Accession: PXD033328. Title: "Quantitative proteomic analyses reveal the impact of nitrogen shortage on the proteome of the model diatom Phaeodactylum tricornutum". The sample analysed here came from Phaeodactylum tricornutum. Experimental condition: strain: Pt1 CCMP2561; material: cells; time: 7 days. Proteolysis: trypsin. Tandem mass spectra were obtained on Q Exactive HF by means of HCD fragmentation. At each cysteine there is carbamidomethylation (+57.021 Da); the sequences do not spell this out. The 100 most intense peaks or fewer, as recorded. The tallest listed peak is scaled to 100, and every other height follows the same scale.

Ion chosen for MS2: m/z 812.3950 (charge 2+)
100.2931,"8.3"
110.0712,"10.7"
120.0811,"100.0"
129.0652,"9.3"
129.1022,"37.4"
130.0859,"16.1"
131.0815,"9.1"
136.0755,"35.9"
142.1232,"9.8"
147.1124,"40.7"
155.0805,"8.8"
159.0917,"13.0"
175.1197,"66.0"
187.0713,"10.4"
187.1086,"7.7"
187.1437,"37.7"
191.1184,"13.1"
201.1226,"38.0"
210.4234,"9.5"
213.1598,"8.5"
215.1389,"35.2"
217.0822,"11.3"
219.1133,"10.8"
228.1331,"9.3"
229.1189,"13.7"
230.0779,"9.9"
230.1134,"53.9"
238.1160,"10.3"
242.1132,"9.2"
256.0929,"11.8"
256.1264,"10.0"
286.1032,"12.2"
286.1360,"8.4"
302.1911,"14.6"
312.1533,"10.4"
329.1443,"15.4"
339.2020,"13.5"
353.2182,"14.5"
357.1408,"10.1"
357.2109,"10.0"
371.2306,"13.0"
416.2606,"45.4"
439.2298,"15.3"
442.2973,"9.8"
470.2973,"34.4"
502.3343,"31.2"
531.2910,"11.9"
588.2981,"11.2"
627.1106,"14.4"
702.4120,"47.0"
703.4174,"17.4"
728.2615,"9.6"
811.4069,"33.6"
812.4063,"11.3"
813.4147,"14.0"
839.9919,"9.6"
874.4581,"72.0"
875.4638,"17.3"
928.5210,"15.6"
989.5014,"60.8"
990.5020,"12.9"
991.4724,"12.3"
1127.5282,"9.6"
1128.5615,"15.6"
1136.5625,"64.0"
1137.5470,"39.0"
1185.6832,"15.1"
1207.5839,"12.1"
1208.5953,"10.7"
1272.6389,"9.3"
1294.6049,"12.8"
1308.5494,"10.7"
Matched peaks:
| m/z | ion |
|---|---|
| 120.0811 | F immonium |
| 175.1197 | y(1) |
| 187.1437 | a(2) |
| 215.1389 | b(2) |
| 312.1533 | b(3)-18 |
| 502.3343 | y(4) |
| 702.4120 | y(6) |
| 703.4174 | y(6) isotope |
| 874.4581 | y(8) |
| 875.4638 | y(8) isotope |
| 989.5014 | y(9) |
| 990.5020 | y(9) isotope |
| 1136.5625 | y(10) |
| 1207.5839 | y(11) |
| 1208.5953 | y(11) isotope |
| 1294.6049 | y(12) |
First choice: LTDSAFDGDAETLLR
Reliability: high, 99%
Other candidates: -
Elemental formula: C69H110N18O27
Calculated mass: 1622.7788 Da
Error: -2.1 ppm
Intensity explained: 40%
Cleavages seen: 9 of 14
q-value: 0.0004
Source protein: Vacuolar protein-sorting-associated protein 36 (PTTT1_LOCUS47104, A0A8J9SVP3)
Location: 196-210
Species: Phaeodactylum tricornutum
Neutral mass: 1622.775 Da